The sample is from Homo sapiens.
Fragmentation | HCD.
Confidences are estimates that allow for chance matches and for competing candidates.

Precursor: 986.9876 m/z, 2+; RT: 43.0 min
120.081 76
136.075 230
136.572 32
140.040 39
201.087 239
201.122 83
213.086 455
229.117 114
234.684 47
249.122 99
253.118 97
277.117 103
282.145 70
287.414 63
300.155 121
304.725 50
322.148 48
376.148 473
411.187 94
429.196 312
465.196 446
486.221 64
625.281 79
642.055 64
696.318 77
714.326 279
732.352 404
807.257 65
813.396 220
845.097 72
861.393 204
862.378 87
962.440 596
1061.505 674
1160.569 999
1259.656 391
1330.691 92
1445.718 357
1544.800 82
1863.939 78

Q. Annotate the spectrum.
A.
m/z 732.352: y6
m/z 861.393: y7
m/z 962.440: y8
m/z 1061.505: y9
m/z 1160.569: y10
m/z 1259.656: y11
m/z 1330.691: y12
m/z 1445.718: y13
m/z 1544.800: y14
m/z 229.117: b2
m/z 300.155: b3
m/z 429.196: b4
m/z 714.326: b7
m/z 813.396: b8
m/z 282.145: b3-H2O
m/z 411.187: b4-H2O
m/z 625.281: b6-H2O
m/z 696.318: b7-H2O
m/z 201.122: a2
m/z 201.087: internal-AE

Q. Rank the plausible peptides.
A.
1. EVAEVDAVVVTEGELEER	0.99

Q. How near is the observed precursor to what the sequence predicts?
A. A theoretical m/z of 986.9891 puts the error at -1.5 ppm.

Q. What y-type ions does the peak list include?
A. y6, y7, y8, y9, y10, y11, y12, y13 and y14.